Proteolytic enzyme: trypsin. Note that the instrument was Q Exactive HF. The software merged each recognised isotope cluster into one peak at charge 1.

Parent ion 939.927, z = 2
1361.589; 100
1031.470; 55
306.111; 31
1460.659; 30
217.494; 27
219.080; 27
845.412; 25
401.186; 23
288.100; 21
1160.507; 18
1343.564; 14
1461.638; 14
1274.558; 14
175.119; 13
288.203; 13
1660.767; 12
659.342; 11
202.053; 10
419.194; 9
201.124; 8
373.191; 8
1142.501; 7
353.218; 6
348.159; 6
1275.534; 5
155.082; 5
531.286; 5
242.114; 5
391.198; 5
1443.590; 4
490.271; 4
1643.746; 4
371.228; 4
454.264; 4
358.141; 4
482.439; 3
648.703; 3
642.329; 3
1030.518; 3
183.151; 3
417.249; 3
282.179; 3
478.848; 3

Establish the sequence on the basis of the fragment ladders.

The precursor's neutral mass is 1877.839 Da, given m/z 939.927 and charge 2+.

y series, read from the C-terminus, starting from water plus a proton (19.018):
y1 175.119: +156.101 = R
y2 288.203: +113.084 = L/I
y3 417.249: +129.046 = E
y4 531.286: +114.037 = N
y5 659.342: +128.056 = Q
y? 845.412: +186.070 = a gap, perhaps W, or A + D, or E + G
y? 1031.470: +186.058 = a gap, perhaps A + D, or E + G
y? 1160.507: +129.037 = E
y? 1274.558: +114.051 = N
y? 1361.589: +87.031 = S
y? 1460.659: +99.070 = V
y? 1660.767: +200.108 = a gap, perhaps L/I + S, or T + V
Spacing between the final y ion and MH+: 218.08 = a gap, perhaps A + M(+15.99), or M + S

The b ladder begins at 1.007 (a proton) and is read from the N-terminus:
b2 219.080: +218.073 = a gap, perhaps A + M(+15.99), or M + S
b3 306.111: +87.031 = S
b4 419.194: +113.083 = L/I

That gives [218.073 Da]SLVSNE[186.058 Da][186.070 Da]QNELR; these steps do not settle the rest. I and L are not distinguished.

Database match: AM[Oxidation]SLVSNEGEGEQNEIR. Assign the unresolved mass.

Gap 218.073 -> AM[Oxidation] (218.073)
Gap 186.058 -> GE (186.064)
Gap 186.070 -> GE (186.064)
Its calculated mass is 1877.843 Da, and the precursor gives 1877.839.

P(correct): 99%
Fragment assignments:
155.08 b2-64
175.12 y1
201.12 internal-SL
219.08 b2
242.11 b3-64
288.10 b3-18
288.20 y2
306.11 b3
348.16 internal-M[Oxidation]SL
391.20 a4
401.19 b4-18
417.25 y3
419.19 b4
454.26 b5-64
531.29 y4
642.33 y5-17
659.34 y5
845.41 y7
1031.47 y9
1142.50 y10-18
1160.51 y10
1274.56 y11
1343.56 y12-18
1361.59 y12
1460.66 y13
1643.75 y15-17
1660.77 y15